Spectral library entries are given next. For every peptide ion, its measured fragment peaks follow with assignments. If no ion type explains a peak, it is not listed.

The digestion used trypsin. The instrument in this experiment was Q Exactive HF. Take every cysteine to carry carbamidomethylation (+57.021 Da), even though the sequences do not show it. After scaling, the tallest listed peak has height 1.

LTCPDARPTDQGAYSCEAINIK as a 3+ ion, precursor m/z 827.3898
129.102/0.10 y1-H2O+
130.087/0.07 y1-NH3+
133.043/1.00 imm C(cam)
136.076/0.30 imm Y
147.113/0.15 y1+
187.144/0.29 a2+
197.128/0.15 b2-H2O+
200.140/0.06 int(IN-CO)
215.139/0.19 b2+
228.136/0.06 int(IN)
260.197/0.14 y2+
262.085/0.14 int(TC)
357.160/0.43 b3-H2O+
357.212/0.06 y3-NH3+
374.240/0.33 y3+
375.172/0.05 b3+
440.226/0.06 int(PDAR)
448.152/0.05 int(SCEA)
487.321/0.11 y4+
558.360/0.15 y5+
687.405/0.11 y6+
814.398/0.08 b7+
847.432/0.15 y7+
934.466/0.40 y8+
947.460/0.48 y17++
1004.974/0.06 y18++
1005.467/0.09 y18++ isotope
1044.995/0.07 y19-NH3++
1053.505/0.91 y19++
1097.530/0.24 y9+
1133.521/0.21 y20++
1168.568/0.06 y10+
1184.039/0.06 y21++
1225.594/0.08 y11+
1353.645/0.10 y12+
1383.641/0.05 b13+
Match probability: 99%